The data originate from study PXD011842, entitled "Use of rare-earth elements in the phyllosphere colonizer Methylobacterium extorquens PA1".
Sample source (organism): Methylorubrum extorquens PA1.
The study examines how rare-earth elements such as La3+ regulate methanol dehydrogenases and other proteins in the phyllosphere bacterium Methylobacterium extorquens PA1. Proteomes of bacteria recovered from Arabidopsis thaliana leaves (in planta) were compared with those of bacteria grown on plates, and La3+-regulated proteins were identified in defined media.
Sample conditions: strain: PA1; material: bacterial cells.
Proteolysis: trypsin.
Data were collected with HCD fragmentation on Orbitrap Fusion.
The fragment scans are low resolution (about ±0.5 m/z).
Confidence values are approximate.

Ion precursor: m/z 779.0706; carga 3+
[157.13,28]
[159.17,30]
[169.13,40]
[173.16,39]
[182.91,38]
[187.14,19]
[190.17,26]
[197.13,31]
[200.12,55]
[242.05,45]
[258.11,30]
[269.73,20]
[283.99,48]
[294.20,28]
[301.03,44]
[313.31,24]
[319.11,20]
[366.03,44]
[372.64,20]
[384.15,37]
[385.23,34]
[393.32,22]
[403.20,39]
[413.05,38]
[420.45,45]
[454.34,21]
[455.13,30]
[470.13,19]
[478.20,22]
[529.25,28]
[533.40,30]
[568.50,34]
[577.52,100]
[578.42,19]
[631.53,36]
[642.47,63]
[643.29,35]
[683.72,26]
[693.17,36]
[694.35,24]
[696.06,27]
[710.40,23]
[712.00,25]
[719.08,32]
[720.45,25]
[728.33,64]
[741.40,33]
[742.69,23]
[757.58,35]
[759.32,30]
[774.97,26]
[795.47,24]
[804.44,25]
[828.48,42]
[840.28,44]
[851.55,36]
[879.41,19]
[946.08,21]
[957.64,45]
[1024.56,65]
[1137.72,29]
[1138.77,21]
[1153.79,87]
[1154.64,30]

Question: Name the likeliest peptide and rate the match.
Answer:
#1 AQLGTDAAPASQAPVNTTFTVFK | 0.99

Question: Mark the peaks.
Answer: 294.20 y2 +FK, 393.32 y3 +V, 742.69 y6 +TFT, 957.64 y8 +NT, 1153.79 y10 +PV, 577.52 y10^2+, 720.45 y13^2+ +SQA, 804.44 y15^2+ +PA, 840.28 y16^2+ +A, 200.12 b2 +AQ, 313.31 b3 +L, 728.33 b8, 795.47 y15-H2O^2+, 454.34 b5-NH3, 710.40 b8-H2O, 879.41 b10-NH3, 631.53 b14-H2O^2+, 1154.64 y10 iso1

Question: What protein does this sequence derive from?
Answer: Transmembrane protein (BK022_20475, A0A1S1P0Q9), residues 117 to 139.

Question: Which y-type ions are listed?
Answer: y2, y3, y6, y8, y10, y13, y15 and y16.

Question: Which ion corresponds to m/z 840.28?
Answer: The peak at m/z 840.28 belongs to y16^2+, i.e. the last 16 residues (APASQAPVNTTFTVFK), charge 2+.